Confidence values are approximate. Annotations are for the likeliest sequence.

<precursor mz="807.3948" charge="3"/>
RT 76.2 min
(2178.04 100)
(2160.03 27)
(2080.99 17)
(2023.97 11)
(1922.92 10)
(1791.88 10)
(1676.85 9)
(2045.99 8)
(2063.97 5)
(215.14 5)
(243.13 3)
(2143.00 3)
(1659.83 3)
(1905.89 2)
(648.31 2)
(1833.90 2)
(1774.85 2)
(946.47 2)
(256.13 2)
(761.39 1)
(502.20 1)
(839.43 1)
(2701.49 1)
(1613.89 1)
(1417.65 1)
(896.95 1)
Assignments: 648.31 (y5) | 761.39 (y6) | 946.47 (y8) | 1676.85 (y15) | 1791.88 (y16) | 1922.92 (y17) | 2023.97 (y18) | 2080.99 (y19) | 2178.04 (y20) | 243.13 (b2) | 1659.83 (y15-NH3) | 1774.85 (y16-NH3) | 1905.89 (y17-NH3) | 2063.97 (y19-NH3) | 2160.03 (y20-H2O) | 215.14 (a2) | 256.13 (int(PGT)) | 502.20 (int(PGTMD))
Peptide: LEPGTMDSVRSGPFGQIFRPDN
P(correct): 45%
Other contenders: LEPGTMDSVRSGPFGQLFRPDN, probability 45%

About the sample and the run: This one is from Homo sapiens. The sample: strain: Fibro-iPSC; material: cells; treatment: untreated; extract: MHC class I immunoprecipitation (W6/32). The peptides were measured without protease digestion. Acquisition was done on Q Exactive HF.